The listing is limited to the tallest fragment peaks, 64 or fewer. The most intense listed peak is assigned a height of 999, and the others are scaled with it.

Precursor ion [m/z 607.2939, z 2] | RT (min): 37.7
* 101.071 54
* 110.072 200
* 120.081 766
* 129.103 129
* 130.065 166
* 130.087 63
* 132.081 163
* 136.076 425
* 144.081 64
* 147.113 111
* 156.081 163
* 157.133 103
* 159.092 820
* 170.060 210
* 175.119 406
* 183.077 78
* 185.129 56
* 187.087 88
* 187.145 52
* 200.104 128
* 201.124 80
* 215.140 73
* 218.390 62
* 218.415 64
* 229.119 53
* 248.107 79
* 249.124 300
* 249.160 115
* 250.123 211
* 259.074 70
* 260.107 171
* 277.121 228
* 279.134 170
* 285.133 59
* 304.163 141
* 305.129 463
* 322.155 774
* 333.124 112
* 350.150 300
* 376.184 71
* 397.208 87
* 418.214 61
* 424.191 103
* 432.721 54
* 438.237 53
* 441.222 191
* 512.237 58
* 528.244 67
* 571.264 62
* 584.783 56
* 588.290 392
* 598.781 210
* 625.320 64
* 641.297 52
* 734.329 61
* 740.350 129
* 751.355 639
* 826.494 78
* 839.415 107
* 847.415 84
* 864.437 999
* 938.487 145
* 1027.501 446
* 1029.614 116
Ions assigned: 175.119 [y1+ +R] | 304.163 [y2+ +E] | 441.222 [y3+ +H] | 588.290 [y4+ +F] | 751.355 [y5+ +Y] | 376.184 [y5++] | 864.437 [y6+ +L] | 432.721 [y6++] | 1027.501 [y7+ +Y] | 350.150 [b2+ +WY] | 424.191 [y3-NH3+] | 571.264 [y4-NH3+] | 734.329 [y5-NH3+] | 847.415 [y6-NH3+] | 322.155 [a2+] | 598.781 [parent-NH3++] | 285.133 [int. FH] | 110.072 [Imm-H] | 120.081 [Imm-F] | 136.076 [Imm-Y] | 159.092 [Imm-W]
Interpretation: WYLYFHER, probability 0.99
Mods: none
Chemical formula: C61H76N14O13
Error: +1.3 ppm
Share of listed intensity explained: 59%
Backbone bonds with an ion: 7 of 7
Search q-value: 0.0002
Order taken from the database: none

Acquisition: Protease for the digest: trypsin. Acquisition instrument: Q Exactive.